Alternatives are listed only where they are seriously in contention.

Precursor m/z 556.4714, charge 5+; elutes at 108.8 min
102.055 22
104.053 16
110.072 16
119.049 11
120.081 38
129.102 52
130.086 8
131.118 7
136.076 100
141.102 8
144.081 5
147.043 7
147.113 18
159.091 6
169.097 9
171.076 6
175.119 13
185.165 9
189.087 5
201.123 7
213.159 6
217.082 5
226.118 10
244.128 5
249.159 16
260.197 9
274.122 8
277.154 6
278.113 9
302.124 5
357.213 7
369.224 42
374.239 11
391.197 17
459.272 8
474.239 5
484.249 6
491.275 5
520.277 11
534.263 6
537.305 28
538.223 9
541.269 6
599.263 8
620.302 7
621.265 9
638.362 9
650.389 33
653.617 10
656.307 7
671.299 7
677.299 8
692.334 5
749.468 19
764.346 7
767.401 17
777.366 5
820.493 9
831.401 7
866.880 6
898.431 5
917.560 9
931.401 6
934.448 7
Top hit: YDKIEDMAM(ox)MTHLHEPAVLYNLK
ID confidence: very low
Also possible: YDKIEDM(ox)AMMTHLHEPAVLYNLK - very low; YDKIEDMAMM(ox)THLHEPAVLYNLK - very low
These differ only in where the modification sits.
Observed mass: 2777.321 Da
Fragment matches, assuming the first: imm E = 102.055; imm M = 104.053; imm H = 110.072; y(1)-H2O+ = 129.102; y(1)-NH3+ = 130.086; imm Y = 136.076; internal-PA-CO = 141.102; y(1)+ = 147.113; internal-PA = 169.097; internal-VL-CO = 185.165; internal-VL = 213.159; internal-DK = 244.128; internal-LY-CO = 249.159; y(2)+ = 260.197; internal-LY = 277.154; internal-YN = 278.113; y(3)-NH3+ = 357.213; y(3)+ = 374.239; internal-LYN = 391.197; y(8)++ = 459.272; b(4)+ = 520.277; y(4)+ = 537.305; b(15)+++ = 621.265; y(5)+ = 650.389; b(16)+++ = 653.617; b(17)+++ = 677.299; b(6)+ = 764.346; y(7)+ = 820.493; b(14)++ = 866.880; b(15)++ = 931.401

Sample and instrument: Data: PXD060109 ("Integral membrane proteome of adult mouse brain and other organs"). Species of origin: Mus musculus. The sample: genotype: wild type; material: skeletal muscle; extract: integral membrane fraction (carbonate-extracted); time: adult. The digest was prepared with trypsin.